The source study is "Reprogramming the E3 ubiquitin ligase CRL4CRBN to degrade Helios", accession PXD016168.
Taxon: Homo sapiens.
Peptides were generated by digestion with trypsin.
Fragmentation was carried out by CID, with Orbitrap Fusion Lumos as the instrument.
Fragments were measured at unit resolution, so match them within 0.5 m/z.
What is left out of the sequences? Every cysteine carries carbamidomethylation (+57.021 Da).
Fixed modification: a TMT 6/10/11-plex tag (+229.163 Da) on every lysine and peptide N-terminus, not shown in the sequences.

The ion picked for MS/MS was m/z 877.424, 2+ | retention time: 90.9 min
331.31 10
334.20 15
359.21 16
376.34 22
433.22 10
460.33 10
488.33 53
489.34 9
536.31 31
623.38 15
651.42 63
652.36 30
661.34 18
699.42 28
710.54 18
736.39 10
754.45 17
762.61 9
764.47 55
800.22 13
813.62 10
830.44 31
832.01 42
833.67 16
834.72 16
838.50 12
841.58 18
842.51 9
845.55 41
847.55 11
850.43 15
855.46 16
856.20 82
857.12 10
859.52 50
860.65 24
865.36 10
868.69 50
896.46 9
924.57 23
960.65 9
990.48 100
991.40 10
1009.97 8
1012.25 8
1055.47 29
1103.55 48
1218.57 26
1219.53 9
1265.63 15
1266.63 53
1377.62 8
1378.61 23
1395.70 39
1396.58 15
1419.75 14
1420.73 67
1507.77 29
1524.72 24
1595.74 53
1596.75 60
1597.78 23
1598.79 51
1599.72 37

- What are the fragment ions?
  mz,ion
331.31,a1
359.21,b1
376.34,y1
460.33,a2
488.33,b2
489.34,b2+i
536.31,y2
623.38,a3
651.42,b3
652.36,b3+i
699.42,y3
736.39,a4
764.47,b4
830.44,y4
868.69,p-18^2
896.46,a5
924.57,b5
990.48,y5
991.40,y5+i
1055.47,b6
1103.55,y6
1218.57,b7
1219.53,b7+i
1266.63,y7
1377.62,y8-18
1378.61,b8
1395.70,y8
1396.58,y8+i

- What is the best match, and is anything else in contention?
  EEYICMYCK
Probability correct: 99%

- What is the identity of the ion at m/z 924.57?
  The ion at m/z 924.57 is b5, corresponding to the first 5 residues (EEYIC), charge 1+.

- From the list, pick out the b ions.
  b1, b2, b3, b4, b5, b6, b7 and b8.

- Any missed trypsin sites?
  None.

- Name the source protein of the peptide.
  Histone-lysine N-methyltransferase 2C (KMT2C, Q8NEZ4), residues 510 to 518.